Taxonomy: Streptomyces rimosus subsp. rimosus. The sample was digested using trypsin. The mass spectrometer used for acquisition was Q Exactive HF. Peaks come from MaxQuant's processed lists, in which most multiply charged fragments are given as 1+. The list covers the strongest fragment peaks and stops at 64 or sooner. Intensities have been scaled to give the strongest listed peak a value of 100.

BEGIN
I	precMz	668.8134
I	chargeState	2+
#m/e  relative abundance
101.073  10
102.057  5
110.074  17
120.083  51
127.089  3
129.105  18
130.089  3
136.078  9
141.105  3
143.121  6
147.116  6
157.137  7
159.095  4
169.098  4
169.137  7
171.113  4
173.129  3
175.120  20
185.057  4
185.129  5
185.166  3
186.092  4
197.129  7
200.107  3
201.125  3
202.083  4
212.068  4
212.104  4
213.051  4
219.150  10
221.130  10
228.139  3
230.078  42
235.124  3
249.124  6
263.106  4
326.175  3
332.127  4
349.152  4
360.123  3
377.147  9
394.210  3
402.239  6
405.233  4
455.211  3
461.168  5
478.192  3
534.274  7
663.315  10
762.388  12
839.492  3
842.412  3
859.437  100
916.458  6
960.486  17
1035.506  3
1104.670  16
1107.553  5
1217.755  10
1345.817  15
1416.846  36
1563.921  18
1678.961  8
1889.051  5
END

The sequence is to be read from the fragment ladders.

The uncharged mass of the precursor at m/z 668.8134 (2+) is 1335.612 Da.

y fragments, read from the C-terminus, starting with one water and one proton (19.018):
y1 175.120: +156.102 = R
y3 405.233: +230.113 = maybe M + V; order not shown
y4 534.274: +129.041 = E
y5 663.315: +129.041 = E
y6 762.388: +99.073 = V
y7 859.437: +97.049 = P
y8 960.486: +101.049 = T
y9 1107.553: +147.067 = F
Remainder from the last y ion to MH+: 229.07 = maybe D + N; order not shown

Take a proton (1.007) as the start and read the b series from the N-terminus:
b2 230.078: +229.071 = maybe D + N; order not shown
b3 377.147: +147.069 = F
b4 478.192: +101.045 = T

From these steps alone: <229.071>FTPVEE<230.113>R.

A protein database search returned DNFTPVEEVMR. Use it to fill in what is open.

229.071 Da is DN, whose residues add up to 229.070.
230.113 Da is VM, whose residues add up to 230.109.
Its calculated mass is 1335.613 Da, and the precursor gives 1335.612.

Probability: 99%
Annotation:
| m/z | ion |
|---|---|
| 120.083 | imm. F |
| 175.120 | y1 |
| 197.129 | internal-PV |
| 202.083 | a2 |
| 212.068 | b2-18 |
| 213.051 | b2-17 |
| 221.130 | internal-FT-28 |
| 230.078 | b2 |
| 249.124 | internal-FT |
| 326.175 | internal-PVE |
| 349.152 | a3 |
| 360.123 | b3-17 |
| 377.147 | b3 |
| 405.233 | y3 |
| 461.168 | b4-17 |
| 478.192 | b4 |
| 534.274 | y4 |
| 663.315 | y5 |
| 762.388 | y6 |
| 842.412 | y7-17 |
| 859.437 | y7 |
| 960.486 | y8 |
| 1107.553 | y9 |